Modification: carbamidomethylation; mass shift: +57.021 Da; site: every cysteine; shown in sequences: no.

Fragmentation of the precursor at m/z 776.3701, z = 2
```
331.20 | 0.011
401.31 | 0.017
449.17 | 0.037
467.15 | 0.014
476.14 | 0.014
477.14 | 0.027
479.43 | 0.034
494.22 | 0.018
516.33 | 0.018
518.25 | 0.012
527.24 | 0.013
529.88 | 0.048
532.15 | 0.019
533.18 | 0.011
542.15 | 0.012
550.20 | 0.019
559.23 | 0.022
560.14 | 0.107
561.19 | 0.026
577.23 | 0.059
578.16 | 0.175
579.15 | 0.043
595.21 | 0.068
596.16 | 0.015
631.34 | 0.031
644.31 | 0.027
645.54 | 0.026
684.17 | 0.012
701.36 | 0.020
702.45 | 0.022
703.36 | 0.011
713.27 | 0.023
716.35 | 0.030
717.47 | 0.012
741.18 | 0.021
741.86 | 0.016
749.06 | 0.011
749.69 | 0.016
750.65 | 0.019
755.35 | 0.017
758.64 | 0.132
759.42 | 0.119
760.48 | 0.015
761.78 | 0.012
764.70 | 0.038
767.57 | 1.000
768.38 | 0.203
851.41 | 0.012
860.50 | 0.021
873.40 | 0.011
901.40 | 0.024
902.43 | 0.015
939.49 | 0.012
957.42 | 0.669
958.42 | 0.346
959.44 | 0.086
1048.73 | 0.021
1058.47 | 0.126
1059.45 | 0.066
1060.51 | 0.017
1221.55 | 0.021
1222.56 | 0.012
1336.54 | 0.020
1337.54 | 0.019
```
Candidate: QSDYTPSEQDILR
ID confidence: 99%
Molecular formula: C65H102N18O26
Calculated mass: 1550.7213 Da
Precursor error: +2.8 ppm
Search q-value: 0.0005
Neutral mass: 1550.726 Da
Order not shown by the fragments: Q1-S2, S7-E8, Q9-R13
Peak labels:
prec-H2O++	767.57
y8	957.42
y8 isotope	958.42
b5-NH3	578.16
y9	1058.47
b5	595.21
y9 isotope	1059.45
b5-H2O	577.23
y9++	529.88
b5-NH3 isotope	579.15
y8++	479.43
y5	644.31
b4-NH3	477.14
y7	860.50
y10	1221.55
y11	1336.54
y11 isotope	1337.54
b5 isotope	596.16
y10 isotope	1222.56

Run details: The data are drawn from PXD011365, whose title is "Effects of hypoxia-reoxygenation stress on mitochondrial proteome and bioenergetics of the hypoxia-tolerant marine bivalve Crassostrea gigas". This sample is of Magallana gigas origin. Digestion of the proteins employed trypsin. Fragments were measured at unit resolution, so match them within 0.5 m/z.